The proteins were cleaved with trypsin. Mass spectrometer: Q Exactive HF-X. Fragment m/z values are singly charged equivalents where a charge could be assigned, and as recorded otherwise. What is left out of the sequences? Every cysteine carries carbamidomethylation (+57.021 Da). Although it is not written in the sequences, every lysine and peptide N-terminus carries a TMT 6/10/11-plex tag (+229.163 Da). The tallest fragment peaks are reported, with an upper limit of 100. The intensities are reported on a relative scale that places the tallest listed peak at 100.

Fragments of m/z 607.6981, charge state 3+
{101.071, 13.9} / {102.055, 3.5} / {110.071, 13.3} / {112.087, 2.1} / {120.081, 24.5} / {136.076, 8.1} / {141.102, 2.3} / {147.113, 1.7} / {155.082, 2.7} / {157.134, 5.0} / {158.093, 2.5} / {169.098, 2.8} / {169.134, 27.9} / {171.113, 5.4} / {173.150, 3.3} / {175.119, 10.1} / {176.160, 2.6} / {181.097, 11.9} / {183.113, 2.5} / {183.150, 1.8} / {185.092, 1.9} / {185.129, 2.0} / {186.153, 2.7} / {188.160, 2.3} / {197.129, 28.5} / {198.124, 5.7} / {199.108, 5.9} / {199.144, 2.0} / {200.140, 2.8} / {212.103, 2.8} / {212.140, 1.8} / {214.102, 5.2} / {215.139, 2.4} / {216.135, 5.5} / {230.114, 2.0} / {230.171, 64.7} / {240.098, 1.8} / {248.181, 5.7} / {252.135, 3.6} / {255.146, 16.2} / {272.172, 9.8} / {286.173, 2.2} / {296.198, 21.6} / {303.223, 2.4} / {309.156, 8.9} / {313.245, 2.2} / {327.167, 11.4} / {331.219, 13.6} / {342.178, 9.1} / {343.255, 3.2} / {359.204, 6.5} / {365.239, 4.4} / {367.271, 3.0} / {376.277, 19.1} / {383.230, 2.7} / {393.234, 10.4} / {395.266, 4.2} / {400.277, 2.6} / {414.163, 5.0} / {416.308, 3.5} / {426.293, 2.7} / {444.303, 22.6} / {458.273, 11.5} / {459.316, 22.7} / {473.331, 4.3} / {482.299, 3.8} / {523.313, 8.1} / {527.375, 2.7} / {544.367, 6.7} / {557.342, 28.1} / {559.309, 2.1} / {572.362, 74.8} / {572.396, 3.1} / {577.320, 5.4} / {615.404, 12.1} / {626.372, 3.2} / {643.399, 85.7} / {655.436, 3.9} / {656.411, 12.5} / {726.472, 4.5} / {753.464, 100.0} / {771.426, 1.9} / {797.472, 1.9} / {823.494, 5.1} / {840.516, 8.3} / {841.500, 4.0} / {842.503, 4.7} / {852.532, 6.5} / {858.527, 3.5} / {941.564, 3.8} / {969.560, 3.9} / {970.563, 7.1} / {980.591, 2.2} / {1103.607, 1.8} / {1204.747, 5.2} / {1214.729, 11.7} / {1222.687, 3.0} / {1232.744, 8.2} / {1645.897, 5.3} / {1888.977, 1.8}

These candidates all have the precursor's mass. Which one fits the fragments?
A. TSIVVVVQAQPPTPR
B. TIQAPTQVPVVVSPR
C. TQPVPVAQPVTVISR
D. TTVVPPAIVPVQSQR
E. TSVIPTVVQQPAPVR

Option B. Tally of matched b and y ions: 3 for A, 15 for B, 3 for C, 3 for D and 2 for E.

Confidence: 0.99
Labelled peaks:
mz,ion
175.119,y1
272.172,y2
359.204,y3
458.273,y4
557.342,y5
656.411,y6
753.464,y7
852.532,y8
980.591,y9
331.219,b1
444.303,b2
572.362,b3
643.399,b4
841.500,b6
969.560,b7
158.093,y1-17
255.146,y2-17
342.178,y3-17
426.293,b2-18
626.372,b4-17
823.494,b6-18
303.223,a1
416.308,a2
544.367,a3
615.404,a4
941.564,a7
141.102,internal-AP-28
169.098,internal-AP
169.134,internal-VP-28
171.113,internal-PT-28
181.097,internal-PT-18
185.092,internal-SP
197.129,internal-VP
199.108,internal-PT
199.144,internal-VV
212.103,internal-TQ-18
230.114,internal-TQ
296.198,internal-VPV
309.156,internal-PTQ-18
327.167,internal-PTQ
383.230,internal-VVSP
395.266,internal-VPVV
482.299,internal-PVVVS
101.071,immonium Q
112.087,immonium R-17
230.171,tag ion